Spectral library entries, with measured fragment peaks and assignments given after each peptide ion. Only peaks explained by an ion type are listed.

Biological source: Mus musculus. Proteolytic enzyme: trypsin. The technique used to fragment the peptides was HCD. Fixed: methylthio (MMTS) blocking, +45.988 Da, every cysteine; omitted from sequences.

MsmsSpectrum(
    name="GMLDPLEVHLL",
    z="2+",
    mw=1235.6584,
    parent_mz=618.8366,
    ions=[
    (86.097, 1000, "immonium L/I"),
    (102.055, 65, "immonium E"),
    (104.053, 77, "immonium M"),
    (110.071, 73, "immonium H"),
    (132.102, 45, "y(1)"),
    (161.074, 606, "a(2)"),
    (189.069, 593, "b(2)"),
    (302.153, 130, "b(3)"),
    (326.171, 44, "int LDP"),
    (340.186, 72, "int PLE"),
    (350.216, 45, "int VHL"),
    (382.245, 419, "y(3)"),
    (410.749, 473, "y(7)^2"),
    (417.180, 78, "b(4)"),
    (439.255, 51, "int LDPL"),
    (481.312, 42, "y(4)"),
    (576.312, 259, "int PLEVH"),
    (610.357, 80, "y(5)"),
    (689.399, 281, "int PLEVHL"),
    (723.432, 59, "y(6)"),
    (820.493, 700, "y(7)"),
    (935.520, 182, "y(8)")
]
)
Est. probability: 99%

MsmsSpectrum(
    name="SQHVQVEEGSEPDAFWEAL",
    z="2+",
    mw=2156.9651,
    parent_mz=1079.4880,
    ions=[
    (159.092, 1000, "immonium W"),
    (201.088, 81, "int EA"),
    (213.086, 130, "int PD"),
    (284.124, 304, "int PDA"),
    (288.135, 89, "int WE-28"),
    (306.161, 98, "int FW-28"),
    (316.130, 487, "int WE"),
    (334.157, 85, "int FW"),
    (342.130, 98, "int EPD"),
    (353.159, 278, "b(3)"),
    (365.193, 87, "int QHV"),
    (431.194, 96, "int PDAF"),
    (452.225, 332, "b(4)"),
    (580.283, 173, "b(5)"),
    (679.354, 167, "b(6)"),
    (808.391, 165, "b(7)"),
    (1081.502, 251, "b(10)"),
    (1192.521, 375, "b(11)-18"),
    (1210.531, 681, "b(11)"),
    (1493.640, 167, "b(14)"),
    (1640.716, 410, "b(15)")
]
)
Est. probability: 99%

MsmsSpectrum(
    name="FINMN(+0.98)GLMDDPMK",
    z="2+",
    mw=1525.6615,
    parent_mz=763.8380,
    ions=[
    (120.081, 728, "immonium F"),
    (129.102, 54, "y(1)-18"),
    (130.087, 31, "y(1)-17"),
    (147.113, 87, "y(1)"),
    (201.106, 31, "int PM-28"),
    (218.096, 134, "int NM-28"),
    (228.134, 69, "int IN"),
    (229.101, 41, "int PM"),
    (233.165, 1000, "a(2)"),
    (246.091, 69, "int NM"),
    (261.160, 331, "b(2)"),
    (278.153, 54, "y(2)"),
    (286.140, 24, "int N(+0.98)GL"),
    (357.196, 27, "b(3)-18"),
    (375.204, 893, "b(3)"),
    (472.223, 23, "y(4)-18"),
    (490.233, 165, "y(4)"),
    (506.243, 16, "b(4)"),
    (605.261, 102, "y(5)"),
    (736.301, 160, "y(6)"),
    (849.384, 82, "y(7)"),
    (906.407, 269, "y(8)"),
    (1003.419, 39, "y(9)-18"),
    (1004.415, 49, "y(9)-17"),
    (1021.434, 617, "y(9)"),
    (1134.466, 26, "b(10)-18"),
    (1152.476, 218, "b(10)"),
    (1248.506, 37, "y(11)-18"),
    (1249.497, 94, "y(11)-17"),
    (1266.520, 355, "y(11)")
]
)
Est. probability: 99%